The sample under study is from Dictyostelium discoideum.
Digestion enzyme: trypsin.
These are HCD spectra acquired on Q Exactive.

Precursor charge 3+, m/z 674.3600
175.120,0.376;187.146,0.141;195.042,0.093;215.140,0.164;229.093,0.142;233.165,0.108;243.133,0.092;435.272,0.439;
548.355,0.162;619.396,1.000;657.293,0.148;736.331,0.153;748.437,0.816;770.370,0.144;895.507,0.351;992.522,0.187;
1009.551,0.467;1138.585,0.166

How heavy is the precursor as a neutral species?
The value is 2020.058 Da, the product of (m/z − 1.00728) and 3.

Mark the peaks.
175.12: y1 +R | 435.27: y3 +FI | 548.36: y4 +I | 619.40: y5 +A | 748.44: y6 +E | 895.51: y7 +F | 1009.55: y8 +N | 1138.59: y9 +E | 229.09: b2 +NN | 657.29: b6 | 770.37: b7 +L | 992.52: y8-NH3 | 215.14: int. LE-CO | 243.13: int. LE

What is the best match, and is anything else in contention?
NNNNSILLENFEAIFIR
Confidence in the match: near certain